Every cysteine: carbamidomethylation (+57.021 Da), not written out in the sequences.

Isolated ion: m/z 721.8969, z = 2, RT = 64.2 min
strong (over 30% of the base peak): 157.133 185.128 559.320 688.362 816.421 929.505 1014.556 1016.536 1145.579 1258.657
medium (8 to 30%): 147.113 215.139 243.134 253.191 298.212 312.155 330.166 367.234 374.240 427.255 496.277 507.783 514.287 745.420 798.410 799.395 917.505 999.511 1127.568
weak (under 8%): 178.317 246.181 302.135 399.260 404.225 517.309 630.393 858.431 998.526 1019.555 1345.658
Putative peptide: ALLESLQEGQQVK - 99%
Monoisotopic mass: 1441.7777 Da
Measured neutral mass: 1441.779 Da
Cleavage: one end was not made by the enzyme
What each peak is:
147.113,y1
246.181,y2
374.240,y3
559.320,y5
688.362,y6
816.421,y7
929.505,y8
1016.536,y9
1145.579,y10
1258.657,y11
185.128,b2
298.212,b3
427.255,b4
514.287,b5
798.410,y7-H2O
799.395,y7-NH3
998.526,y9-H2O
999.511,y9-NH3
1127.568,y10-H2O
496.277,b5-H2O
157.133,a2
399.260,a4
215.139,int. LE-CO
243.134,int. LE
312.155,int. LES-H2O
330.166,int. LES

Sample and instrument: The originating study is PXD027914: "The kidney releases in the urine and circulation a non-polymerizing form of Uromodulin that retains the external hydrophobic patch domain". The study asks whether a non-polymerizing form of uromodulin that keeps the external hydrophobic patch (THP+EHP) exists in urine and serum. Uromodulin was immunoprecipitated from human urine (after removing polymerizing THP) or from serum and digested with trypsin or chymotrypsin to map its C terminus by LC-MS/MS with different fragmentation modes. Experimental condition: organism: Homo sapiens; method: Orbitrap Fusion Lumos, trypsin digest, EThcD. Cleavage enzyme: trypsin. Fragmentation type: HCD.